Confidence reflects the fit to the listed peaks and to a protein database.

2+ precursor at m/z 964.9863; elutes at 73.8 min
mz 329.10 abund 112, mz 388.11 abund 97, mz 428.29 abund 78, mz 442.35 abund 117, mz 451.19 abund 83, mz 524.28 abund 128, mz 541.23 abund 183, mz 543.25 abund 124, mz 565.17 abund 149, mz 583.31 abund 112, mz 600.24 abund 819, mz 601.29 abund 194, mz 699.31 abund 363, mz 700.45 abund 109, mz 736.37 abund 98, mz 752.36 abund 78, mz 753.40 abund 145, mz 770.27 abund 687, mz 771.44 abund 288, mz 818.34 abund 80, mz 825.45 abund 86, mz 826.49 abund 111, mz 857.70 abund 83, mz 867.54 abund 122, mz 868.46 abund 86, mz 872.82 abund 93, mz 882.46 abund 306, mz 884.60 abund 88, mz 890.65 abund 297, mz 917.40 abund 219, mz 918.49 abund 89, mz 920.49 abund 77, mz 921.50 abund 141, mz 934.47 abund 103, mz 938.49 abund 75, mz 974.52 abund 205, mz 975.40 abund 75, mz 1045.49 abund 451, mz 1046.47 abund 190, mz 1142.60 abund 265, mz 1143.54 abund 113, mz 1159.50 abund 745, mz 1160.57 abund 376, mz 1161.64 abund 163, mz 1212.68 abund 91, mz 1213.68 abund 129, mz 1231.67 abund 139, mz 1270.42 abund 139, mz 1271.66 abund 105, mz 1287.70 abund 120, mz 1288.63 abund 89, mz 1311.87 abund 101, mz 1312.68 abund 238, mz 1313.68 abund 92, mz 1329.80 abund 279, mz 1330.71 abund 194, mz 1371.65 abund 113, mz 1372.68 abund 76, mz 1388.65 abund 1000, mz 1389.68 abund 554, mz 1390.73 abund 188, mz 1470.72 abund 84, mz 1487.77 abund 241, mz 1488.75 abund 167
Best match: ITNLVTQNAGFAVGHQQM
P(correct): 99%
PTMs: none
Theoretical neutral mass: 1927.9574 Da
From protein: Ascorbate-specific PTS system EIIC component (sgaT, Q600R6)
Position in protein: 241-258
Organism: Mesomycoplasma hyopneumoniae
Neutral mass: 1927.958 Da
Stretches of unproven order: I1-N3, H15-Q17
Explained peaks:
329.10  b3
388.11  y3-H2O
442.35  b4
524.28  b5-NH3
541.23  b5
543.25  y4
600.24  y5
601.29  y5 isotope
699.31  y6
700.45  y6 isotope
753.40  b7-NH3 or y7-NH3
770.27  y7
771.44  y7 isotope
867.54  b8-NH3
868.46  b8-NH3 isotope
884.60  b8
890.65  b17++
917.40  y8
918.49  y8 isotope
938.49  b9-NH3
974.52  y9
975.40  y9 isotope
1045.49  y10
1046.47  y10 isotope
1142.60  b11-NH3 or y11-NH3
1159.50  y11
1160.57  y11 isotope
1212.68  b12-H2O
1213.68  b12-NH3
1287.70  y12
1288.63  y12 isotope
1312.68  b13-NH3
1313.68  b13-NH3 isotope
1329.80  b13
1330.71  b13 isotope
1371.65  y13-NH3
1372.68  y13-NH3 isotope
1388.65  y13
1389.68  y13 isotope
1470.72  y14-NH3
1487.77  y14
1488.75  y14 isotope

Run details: Species in the dataset: Mesomycoplasma hyopneumoniae 232 and Mycoplasma feriruminatoris. Sample details: strain: 232; material: cells; medium: Hayflick medium without glucose with 0.5% sodium pyruvate; time: 48 h growth. Digestion enzyme: trypsin. Acquisition: CID on LTQ Orbitrap Velos. Fragment masses are of low resolution, good to about 0.5 m/z.